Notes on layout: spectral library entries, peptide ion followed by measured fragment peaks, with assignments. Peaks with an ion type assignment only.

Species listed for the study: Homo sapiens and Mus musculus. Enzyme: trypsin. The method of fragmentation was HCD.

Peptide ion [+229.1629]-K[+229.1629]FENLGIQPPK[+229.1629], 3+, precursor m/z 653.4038
120.080 : 39 <Imm-F>
171.113 : 43 <int. LG>
230.169 : 438 <tag ion>
237.166 : 75 <y2(2+)>
285.693 : 167 <y3(2+)>
294.219 : 32 <b1(2+)>
376.275 : 626 <y1>
432.273 : 195 <b3(2+)>
473.328 : 715 <y2>
489.294 : 341 <b4(2+)>
545.836 : 228 <b5(2+)>
570.381 : 735 <y3>
574.347 : 999 <b6(2+)>
587.422 : 50 <b1>
630.891 : 235 <b7(2+)>
647.732 : 66 <parent-NH3(3+)>
680.426 : 62 <y4-H2O>
681.415 : 144 <y4-NH3>
694.918 : 309 <b8(2+)>
698.440 : 57 <y4>
863.539 : 32 <b3>
868.543 : 46 <y6>
977.577 : 100 <b4>
1090.658 : 40 <b5>
1147.681 : 231 <b6>
1260.769 : 76 <b7>
1388.825 : 64 <b8>
How sure: 0.99